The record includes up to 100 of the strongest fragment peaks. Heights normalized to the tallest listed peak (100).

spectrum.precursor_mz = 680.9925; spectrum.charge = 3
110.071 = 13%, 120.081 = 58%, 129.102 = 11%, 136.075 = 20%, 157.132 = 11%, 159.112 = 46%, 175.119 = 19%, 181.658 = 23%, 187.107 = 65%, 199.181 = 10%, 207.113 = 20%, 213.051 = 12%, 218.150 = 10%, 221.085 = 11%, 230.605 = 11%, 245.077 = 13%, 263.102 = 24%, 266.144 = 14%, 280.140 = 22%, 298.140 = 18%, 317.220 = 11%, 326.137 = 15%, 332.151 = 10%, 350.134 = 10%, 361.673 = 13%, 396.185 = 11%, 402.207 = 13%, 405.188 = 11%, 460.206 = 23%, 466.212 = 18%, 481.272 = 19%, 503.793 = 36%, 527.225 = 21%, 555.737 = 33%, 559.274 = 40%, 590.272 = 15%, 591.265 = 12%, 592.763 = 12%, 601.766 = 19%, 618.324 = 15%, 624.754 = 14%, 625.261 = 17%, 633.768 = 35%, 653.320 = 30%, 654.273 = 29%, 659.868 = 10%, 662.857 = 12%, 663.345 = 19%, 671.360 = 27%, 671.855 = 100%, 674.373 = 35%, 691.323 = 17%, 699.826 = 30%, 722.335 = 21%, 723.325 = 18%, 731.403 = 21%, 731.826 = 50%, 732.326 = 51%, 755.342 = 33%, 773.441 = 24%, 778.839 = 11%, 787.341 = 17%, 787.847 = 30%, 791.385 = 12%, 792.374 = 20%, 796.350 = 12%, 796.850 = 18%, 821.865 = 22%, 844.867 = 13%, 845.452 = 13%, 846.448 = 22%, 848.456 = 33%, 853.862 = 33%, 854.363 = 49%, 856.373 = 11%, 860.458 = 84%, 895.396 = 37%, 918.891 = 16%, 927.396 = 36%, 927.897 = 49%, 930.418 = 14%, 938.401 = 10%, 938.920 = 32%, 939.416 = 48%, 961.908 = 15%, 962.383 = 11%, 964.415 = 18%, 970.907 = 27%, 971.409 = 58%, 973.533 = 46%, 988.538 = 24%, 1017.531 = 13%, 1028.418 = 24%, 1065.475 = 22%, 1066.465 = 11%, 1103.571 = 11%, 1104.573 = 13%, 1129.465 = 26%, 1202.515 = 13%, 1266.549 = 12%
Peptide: HGHQVYSEDGASVDELVAK (0.99)
Molecular formula: C87H133N25O32; Share of listed intensity explained: 30%; Protein: CinA-like protein (cinA, P9WPE3); Position in protein: 261-279; Species: Mycobacterium tuberculosis; Order not fixed by the main ion series: H1-H3, D14-L16, A18-K19
Annotation: 860.458 -> y8 | 854.363 -> b16-NH3²⁺ | 939.416 -> b18-NH3²⁺ | 159.112 -> y3²⁺ | 559.274 -> b5 | 674.373 -> y6 | 853.862 -> b16-H2O²⁺ | 555.737 -> b10²⁺ | 938.920 -> b18-H2O²⁺ | 773.441 -> y7 | 988.538 -> y10 | 460.206 -> b4 | 280.140 -> b5²⁺ | 527.225 -> b9²⁺ | 722.335 -> b6 | 136.075 -> imm Y | 361.673 -> b6²⁺ | 1104.573 -> y11 isotope | 110.071 -> imm H | 791.385 -> y15²⁺ | 129.102 -> y1-H2O | 396.185 -> b7-H2O²⁺ | 230.605 -> b4²⁺ | 1103.571 -> y11 | 317.220 -> y3 | 405.188 -> b7²⁺ | 218.150 -> y2 | 938.401 -> b8 | 332.151 -> b3
Another precursor seems to contribute: VSFDEPVHTGDTTGMGSM(ox)R, charge 3, m/z 680.63; its peaks: 175.119 -> y1 | 187.107 -> b2 | 466.212 -> y4 | 654.273 -> y6 | 1028.418 -> y10 | 1129.465 -> y11

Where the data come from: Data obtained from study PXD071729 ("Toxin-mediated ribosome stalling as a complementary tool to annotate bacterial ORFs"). Origin (species): Mycobacterium tuberculosis H37Rv. Protease used: trypsin. Note that the instrument was Orbitrap Eclipse.